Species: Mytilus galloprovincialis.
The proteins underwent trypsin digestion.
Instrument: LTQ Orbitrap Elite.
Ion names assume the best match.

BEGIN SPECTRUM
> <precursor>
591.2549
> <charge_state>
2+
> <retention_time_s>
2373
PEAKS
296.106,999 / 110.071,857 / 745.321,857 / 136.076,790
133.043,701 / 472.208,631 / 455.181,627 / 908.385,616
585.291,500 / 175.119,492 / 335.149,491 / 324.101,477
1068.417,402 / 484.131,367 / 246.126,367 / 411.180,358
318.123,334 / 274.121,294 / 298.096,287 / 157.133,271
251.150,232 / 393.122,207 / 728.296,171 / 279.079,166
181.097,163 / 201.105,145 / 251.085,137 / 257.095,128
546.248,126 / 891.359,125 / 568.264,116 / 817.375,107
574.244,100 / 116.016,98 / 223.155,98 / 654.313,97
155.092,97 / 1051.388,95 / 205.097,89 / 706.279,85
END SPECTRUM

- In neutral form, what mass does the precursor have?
  In daltons, 1180.495, from (m/z − 1.00728) × 2.

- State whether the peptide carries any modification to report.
  Yes (carbamidomethylation on C2, carbamidomethylation on C4 and carbamidomethylation on C7).

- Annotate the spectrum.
  175.12 y1 +R | 335.15 y2 +C(cam) | 472.21 y3 +H | 585.29 y4 +L | 745.32 y5 +C(cam) | 908.39 y6 +Y | 1068.42 y7 +C(cam) | 274.12 b2 +IC(cam) | 318.12 y2-NH3 | 455.18 y3-NH3 | 568.26 y4-NH3 | 728.30 y5-NH3 | 891.36 y6-NH3 | 1051.39 y7-NH3 | 246.13 a2 | 223.16 int. LH-CO | 251.15 int. LH | 296.11 int. C(cam)Y-CO | 298.10 int. HC(cam) | 324.10 int. C(cam)Y | 411.18 int. C(cam)LH | 484.13 int. C(cam)YC(cam) | 574.24 int. YC(cam)LH | 110.07 immonium H | 133.04 immonium C(cam) | 136.08 immonium Y

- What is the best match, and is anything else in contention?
  IC(cam)YC(cam)LHC(cam)R
Confidence: 99%
Lower-ranked matches: n/a

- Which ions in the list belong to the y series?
  y1, y2, y3, y4, y5, y6 and y7.

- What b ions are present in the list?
  b2.